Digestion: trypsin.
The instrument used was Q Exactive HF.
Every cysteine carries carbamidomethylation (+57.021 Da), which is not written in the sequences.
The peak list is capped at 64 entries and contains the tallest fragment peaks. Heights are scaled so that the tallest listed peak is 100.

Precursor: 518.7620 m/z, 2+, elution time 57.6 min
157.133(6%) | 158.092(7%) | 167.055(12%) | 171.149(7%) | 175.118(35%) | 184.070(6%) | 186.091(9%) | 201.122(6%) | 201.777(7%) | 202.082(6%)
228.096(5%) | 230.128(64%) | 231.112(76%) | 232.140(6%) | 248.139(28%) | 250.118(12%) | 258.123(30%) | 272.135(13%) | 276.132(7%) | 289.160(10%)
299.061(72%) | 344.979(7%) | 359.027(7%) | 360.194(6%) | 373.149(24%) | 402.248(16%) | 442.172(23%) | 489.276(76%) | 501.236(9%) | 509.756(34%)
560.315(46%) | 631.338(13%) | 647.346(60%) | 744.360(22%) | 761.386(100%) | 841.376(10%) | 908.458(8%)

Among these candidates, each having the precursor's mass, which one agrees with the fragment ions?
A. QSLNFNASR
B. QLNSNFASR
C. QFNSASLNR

Answer: C
Looking at matched b and y ions, we get 2 for A, 2 for B and 9 for C.

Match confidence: 0.99
Fragment matches: 761.386 -> y7, 489.276 -> y4, 647.346 -> y6, 560.315 -> y5, 175.118 -> y1, 509.756 -> precursor-H2O++, 258.123 -> b2-H2O, 248.139 -> a2, 373.149 -> b3-NH3, 744.360 -> y7-NH3, 402.248 -> y3, 272.135 -> y2-NH3, 289.160 -> y2, 908.458 -> y8, 158.092 -> y1-NH3, 276.132 -> b2, 184.070 -> NS-H2O internal, 201.122 -> SL internal, 202.082 -> NS internal